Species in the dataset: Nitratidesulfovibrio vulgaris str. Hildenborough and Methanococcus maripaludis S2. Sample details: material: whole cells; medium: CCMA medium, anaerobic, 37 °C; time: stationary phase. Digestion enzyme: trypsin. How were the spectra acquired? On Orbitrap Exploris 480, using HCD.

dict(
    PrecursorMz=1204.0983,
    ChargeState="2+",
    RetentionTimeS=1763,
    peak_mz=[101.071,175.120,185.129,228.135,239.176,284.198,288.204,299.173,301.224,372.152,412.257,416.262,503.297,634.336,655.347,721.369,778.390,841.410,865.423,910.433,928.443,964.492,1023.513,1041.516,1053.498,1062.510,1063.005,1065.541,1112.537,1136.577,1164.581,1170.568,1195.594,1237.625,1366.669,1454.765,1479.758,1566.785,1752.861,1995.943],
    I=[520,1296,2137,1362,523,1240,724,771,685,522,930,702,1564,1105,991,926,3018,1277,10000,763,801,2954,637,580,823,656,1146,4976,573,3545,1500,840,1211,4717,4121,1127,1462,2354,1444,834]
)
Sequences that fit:
  IAVQGGEGESLETATVSGSMSQLR - 0.99
Formula: C98H167N29O39S
Theoretical neutral mass: 2406.1697 Da
Precursor mass error: +5.1 ppm
Share of listed intensity explained: 93%
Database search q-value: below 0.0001
Species: Nitratidesulfovibrio vulgaris
Measured neutral mass: 2406.182 Da
Residues whose order the peaks leave open: I1-A2, G5-E7, G8-E9
Peak labels: 101.071 = Q immonium | 175.120 = y1 | 185.129 = b2 | 228.135 = internal VQ | 284.198 = b3 | 288.204 = y2 | 299.173 = internal AVQ | 372.152 = internal QGGE | 412.257 = b4 | 416.262 = y3 | 503.297 = y4 | 634.336 = y5 | 655.347 = b7 | 721.369 = y6 | 778.390 = y7 | 841.410 = b9 | 865.423 = y8 | 910.433 = b10-H2O | 928.443 = b10 | 964.492 = y9 | 1023.513 = b11-H2O | 1041.516 = b11 | 1053.498 = y21-H2O++ | 1062.510 = y21++ | 1063.005 = y21++ 13C | 1065.541 = y10 | 1136.577 = y11 | 1170.568 = b12 | 1195.594 = precursor-NH3++ | 1237.625 = y12 | 1366.669 = y13 | 1479.758 = y14 | 1566.785 = y15 | 1752.861 = y17 | 1995.943 = y20